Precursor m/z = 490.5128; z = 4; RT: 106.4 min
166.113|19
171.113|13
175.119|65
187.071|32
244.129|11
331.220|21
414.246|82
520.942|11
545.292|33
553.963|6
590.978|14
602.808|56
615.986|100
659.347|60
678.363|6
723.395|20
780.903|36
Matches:
- LGEVDKIDFDGVKPDRR: high
Chemical formula: C85H139N25O28
Calculated mass: 1958.0221 Da
Mass error: -0.0 ppm
Intensity explained: 97%
Bond coverage: 11 of 16
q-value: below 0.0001
Species: Pseudomonas putida
Marked peaks: 166.113 (y2++), 171.113 (b2), 175.119 (y1), 187.071 (internal GE), 244.129 (internal DK), 331.220 (y2), 414.246 (y7++), 520.942 (y13+++), 545.292 (y9++), 553.963 (y14+++), 602.808 (y10++), 615.986 (y16+++), 659.347 (y11++), 723.395 (y12++), 780.903 (y13++)

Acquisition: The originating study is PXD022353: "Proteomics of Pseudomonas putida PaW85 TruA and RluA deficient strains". The biological material was derived from Pseudomonas putida KT2440. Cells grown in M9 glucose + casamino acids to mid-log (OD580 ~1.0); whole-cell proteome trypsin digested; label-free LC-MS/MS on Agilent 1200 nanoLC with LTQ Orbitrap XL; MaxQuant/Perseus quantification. Proteins were cut into peptides with trypsin. For these measurements the instrument was LTQ Orbitrap XL.